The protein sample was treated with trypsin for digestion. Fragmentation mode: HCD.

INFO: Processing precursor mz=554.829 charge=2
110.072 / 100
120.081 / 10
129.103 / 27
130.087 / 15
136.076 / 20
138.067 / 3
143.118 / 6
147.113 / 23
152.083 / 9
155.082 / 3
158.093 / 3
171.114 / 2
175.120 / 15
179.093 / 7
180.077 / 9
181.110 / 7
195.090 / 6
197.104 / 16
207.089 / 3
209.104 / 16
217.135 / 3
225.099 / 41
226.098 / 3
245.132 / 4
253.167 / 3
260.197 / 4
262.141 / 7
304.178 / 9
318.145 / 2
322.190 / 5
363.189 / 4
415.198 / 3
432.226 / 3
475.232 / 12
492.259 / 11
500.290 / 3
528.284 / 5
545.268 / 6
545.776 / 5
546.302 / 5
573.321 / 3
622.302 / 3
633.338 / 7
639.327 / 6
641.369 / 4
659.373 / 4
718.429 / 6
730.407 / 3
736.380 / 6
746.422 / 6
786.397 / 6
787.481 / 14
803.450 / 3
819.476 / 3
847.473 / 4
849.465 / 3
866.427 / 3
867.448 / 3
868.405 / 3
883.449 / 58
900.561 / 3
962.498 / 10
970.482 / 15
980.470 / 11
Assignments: 147.113 (y1 +K), 260.197 (y2 +L), 787.481 (y7), 900.561 (y8 +L), 209.104 (b2 +HA), 322.190 (b3 +L), 573.321 (b6 +PPG), 736.380 (b7 +Y), 849.465 (b8 +I), 129.103 (y1-18), 130.087 (y1-17), 304.178 (b3-18), 181.110 (a2), 318.145 (int PGY), 415.198 (int PPGY), 528.284 (int PPGYI), 641.369 (int PPGYIL), 110.072 (immonium H), 136.076 (immonium Y)
Peptide: HALPPGYILK
ID confidence: confident
Alternative assignments: none close
Monoisotopic mass: 1107.6441 Da; Explained intensity: 43%; Bonds covered: 6 of 9; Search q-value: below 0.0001; Stretches of unproven order: H1-A2, P4-G6
Probably co-isolated: IRFESLTDK [z=2] - 262.141 (y2), 363.189 (y3), 546.302 (b4), 633.338 (b5), 746.422 (b6), 847.473 (b7), 962.498 (b8)